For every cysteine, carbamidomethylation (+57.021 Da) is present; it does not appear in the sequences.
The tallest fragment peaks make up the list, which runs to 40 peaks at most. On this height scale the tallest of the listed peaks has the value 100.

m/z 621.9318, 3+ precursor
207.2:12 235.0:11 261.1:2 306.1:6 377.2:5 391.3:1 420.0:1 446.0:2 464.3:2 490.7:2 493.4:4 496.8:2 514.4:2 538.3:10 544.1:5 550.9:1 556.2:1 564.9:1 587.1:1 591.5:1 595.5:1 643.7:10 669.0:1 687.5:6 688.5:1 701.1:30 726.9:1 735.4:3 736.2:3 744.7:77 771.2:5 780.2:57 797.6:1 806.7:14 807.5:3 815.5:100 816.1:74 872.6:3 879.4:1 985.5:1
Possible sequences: {"SFAASN[Deamidated]GQDFGM[Oxidation]KDTDR": 0.65, "SFAASNGQ[Deamidated]DFGM[Oxidation]KDTDR": 0.25}
Too few site-determining ions to place the modification firmly.
Protein: DNA topoisomerase 4 subunit A (parC, Q45066) | Location: 522-538 | Measured neutral mass: 1862.774 Da
Fragment ions (best match): 207.2 [a2] | 235.0 [b2] | 306.1 [b3] | 377.2 [b4] | 493.4 [y8++] | 496.8 [y13+++] | 538.3 [y15-H2O+++ or y15-NH3+++] | 544.1 [y15+++] | 643.7 [y11++] | 701.1 [y12++] | 735.4 [y13-H2O++] | 744.7 [y13++] | 780.2 [y14++] | 806.7 [y15-H2O++ or y15-NH3++] | 815.5 [y15++] | 879.4 [b9]

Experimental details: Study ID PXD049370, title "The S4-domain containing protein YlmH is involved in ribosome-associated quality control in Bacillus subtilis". The sample is from Bacillus subtilis subsp. subtilis str. 168. Conditions of this sample: strain: 168; material: cells; medium: LB; extract: anti-FLAG affinity pull-down, in-gel tryptic digest. Protein digestion was performed with trypsin. The mass spectrometer was Q Exactive Plus. Fragment m/z values are accurate only to about 0.5.